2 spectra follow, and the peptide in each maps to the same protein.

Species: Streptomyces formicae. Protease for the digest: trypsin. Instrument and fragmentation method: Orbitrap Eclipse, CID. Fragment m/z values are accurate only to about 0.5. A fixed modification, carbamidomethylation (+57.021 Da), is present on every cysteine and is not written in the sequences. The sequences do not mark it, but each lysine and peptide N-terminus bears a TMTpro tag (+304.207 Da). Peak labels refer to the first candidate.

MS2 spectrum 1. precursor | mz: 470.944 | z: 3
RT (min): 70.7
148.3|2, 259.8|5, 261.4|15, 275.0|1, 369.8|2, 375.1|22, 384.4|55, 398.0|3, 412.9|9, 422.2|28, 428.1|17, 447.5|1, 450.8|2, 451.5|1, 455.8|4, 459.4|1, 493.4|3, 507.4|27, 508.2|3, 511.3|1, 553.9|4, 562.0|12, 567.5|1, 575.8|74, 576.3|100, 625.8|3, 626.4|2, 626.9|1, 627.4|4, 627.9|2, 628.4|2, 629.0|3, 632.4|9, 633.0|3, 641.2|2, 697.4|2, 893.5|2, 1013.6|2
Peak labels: 261.4 [y2 +IE], 398.0 [y3 +H], 511.3 [y4 +L], 893.5 [y7 +PVW], 259.8 [b2(2+) +GR], 450.8 [b5(2+) +PVW], 1013.6 [b6 +L], 507.4 [b6(2+)], 576.3 [b7(2+) +H], 384.4 [b7(3+)], 632.4 [b8(2+) +I], 422.2 [b8(3+)]
Likeliest peptide: GRPVWLHIE, 0.99

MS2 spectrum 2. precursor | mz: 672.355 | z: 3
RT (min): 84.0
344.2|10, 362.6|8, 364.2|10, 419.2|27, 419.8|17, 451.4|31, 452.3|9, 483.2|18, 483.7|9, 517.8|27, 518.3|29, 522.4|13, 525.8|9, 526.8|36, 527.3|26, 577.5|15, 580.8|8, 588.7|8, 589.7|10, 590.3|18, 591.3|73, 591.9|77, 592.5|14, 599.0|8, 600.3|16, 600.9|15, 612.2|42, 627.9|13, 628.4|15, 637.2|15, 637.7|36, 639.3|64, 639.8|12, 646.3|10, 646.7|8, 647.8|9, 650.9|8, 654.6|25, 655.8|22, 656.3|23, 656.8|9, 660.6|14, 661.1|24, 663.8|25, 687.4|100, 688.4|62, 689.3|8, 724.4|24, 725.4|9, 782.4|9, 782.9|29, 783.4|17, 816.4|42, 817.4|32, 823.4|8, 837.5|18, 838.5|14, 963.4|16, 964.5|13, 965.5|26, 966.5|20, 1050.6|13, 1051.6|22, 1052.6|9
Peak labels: 590.3 [y5], 687.4 [y6 +P], 816.4 [y7 +E], 963.4 [y8 +F], 1050.6 [y9 +S], 525.8 [y9(2+)], 589.7 [y10(2+) +Q], 646.3 [y11(2+) +L], 577.5 [b3 +SAN], 724.4 [b4 +F], 362.6 [b4(2+)], 837.5 [b5 +L], 965.5 [b6 +Q], 526.8 [b7(2+) +S], 600.3 [b8(2+) +F], 591.3 [b8-H2O(2+)], 364.2 [a1], 725.4 [b4 13C], 966.5 [b6 13C]
Likeliest peptide: SANFLQSFEPSSIQR, 0.99

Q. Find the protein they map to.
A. glycerophosphodiester phosphodiesterase (KY5_1352c, A0A291Q3N0).

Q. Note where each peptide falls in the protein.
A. GRPVWLHIE (194-202), SANFLQSFEPSSIQR (234-248).

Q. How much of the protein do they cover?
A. Coverage: 24 of 393 residues, 6%.